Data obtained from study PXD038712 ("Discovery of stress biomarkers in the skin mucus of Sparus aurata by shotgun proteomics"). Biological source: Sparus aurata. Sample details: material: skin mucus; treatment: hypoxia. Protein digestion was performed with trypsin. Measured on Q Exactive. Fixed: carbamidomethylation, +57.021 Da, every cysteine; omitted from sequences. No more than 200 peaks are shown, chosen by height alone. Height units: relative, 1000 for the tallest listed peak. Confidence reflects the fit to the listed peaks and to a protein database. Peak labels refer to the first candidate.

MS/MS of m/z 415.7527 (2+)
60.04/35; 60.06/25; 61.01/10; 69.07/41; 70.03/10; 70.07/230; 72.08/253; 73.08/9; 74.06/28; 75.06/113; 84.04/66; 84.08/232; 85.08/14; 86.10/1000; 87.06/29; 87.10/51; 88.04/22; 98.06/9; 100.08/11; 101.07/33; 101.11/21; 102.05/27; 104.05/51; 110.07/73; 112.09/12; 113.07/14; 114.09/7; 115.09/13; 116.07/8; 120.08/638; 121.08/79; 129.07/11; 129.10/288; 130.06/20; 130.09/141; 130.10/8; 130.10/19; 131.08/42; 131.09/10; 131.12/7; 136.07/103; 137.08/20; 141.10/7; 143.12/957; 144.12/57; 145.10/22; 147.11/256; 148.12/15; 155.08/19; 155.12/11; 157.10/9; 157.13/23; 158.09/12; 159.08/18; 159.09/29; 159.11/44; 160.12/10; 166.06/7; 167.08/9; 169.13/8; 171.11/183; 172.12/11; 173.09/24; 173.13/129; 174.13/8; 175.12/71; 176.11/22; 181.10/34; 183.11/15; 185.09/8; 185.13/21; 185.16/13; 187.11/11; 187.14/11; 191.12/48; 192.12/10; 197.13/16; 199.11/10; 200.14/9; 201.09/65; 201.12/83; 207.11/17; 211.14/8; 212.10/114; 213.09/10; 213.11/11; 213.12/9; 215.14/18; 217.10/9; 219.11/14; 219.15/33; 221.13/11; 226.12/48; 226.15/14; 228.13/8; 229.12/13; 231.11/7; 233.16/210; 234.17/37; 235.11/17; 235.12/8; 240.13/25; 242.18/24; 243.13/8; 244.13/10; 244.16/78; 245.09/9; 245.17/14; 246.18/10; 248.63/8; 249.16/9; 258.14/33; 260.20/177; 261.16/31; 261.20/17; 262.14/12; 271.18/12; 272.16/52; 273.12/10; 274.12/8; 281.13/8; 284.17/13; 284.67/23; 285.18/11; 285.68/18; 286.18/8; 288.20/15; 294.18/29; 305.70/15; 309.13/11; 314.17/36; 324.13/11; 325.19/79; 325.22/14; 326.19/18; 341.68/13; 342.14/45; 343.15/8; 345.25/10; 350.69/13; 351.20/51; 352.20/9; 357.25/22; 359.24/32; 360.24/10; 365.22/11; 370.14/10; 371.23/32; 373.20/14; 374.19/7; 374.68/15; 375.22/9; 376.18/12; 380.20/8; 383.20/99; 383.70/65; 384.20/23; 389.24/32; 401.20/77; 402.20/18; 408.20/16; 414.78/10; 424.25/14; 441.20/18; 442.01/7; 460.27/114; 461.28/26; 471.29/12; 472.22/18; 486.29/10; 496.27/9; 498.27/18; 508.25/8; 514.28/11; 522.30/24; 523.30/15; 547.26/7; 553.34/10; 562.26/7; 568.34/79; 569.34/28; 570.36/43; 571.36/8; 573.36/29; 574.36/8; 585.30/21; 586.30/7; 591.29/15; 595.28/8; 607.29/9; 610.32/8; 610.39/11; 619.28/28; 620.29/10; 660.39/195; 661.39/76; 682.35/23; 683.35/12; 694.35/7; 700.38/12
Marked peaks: y1 +K (147.11), y2 +L (260.20), y3 +E (389.24), y4 +A (460.27), y5 +I (573.36), y6 +S (660.39), b2 +GI (171.11), b3 +S (258.14), b4 +I (371.23), y1-18 (129.10), y1-17 (130.09), y2-18 (242.18), b3-18 (240.13), b5-18 (424.25), a2 (143.12), int IA-28 (157.13), int AE-28 (173.09), int IS-28 (173.13), int IS-18 (183.11), int IA (185.13), int AE (201.09), int IS (201.12), int EL-28 (215.14), int EL (243.13), int SIA (272.16), int IAE (314.17), int SIAE (401.20), imm(S) (60.04), imm(E-18) (84.04), imm(K-17) (84.08), imm(L/I) (86.10), imm(K) (101.11), imm(E) (102.05), imm(K-17)+i (85.08), imm(L/I)+i (87.10), a2+i (144.12), y1+i (148.12), b2+i (172.12), int IS-28+i (174.13), y2+i (261.20), int SIAE+i (402.20), y4+i (461.28), y5+i (574.36), y6+i (661.39)
Sequence: GISIAELK (98%)
Molecular formula: C37H67N9O12 | Precursor error: -0.1 ppm | Explained intensity: 51% | Taxon: Sparus aurata
Likely also present: M[+15.9949]PSFGFK [z=2] - b2 (245.09), y2 (294.18), y3 (351.20), y4 (498.27), y5 (585.30), y6 (682.35)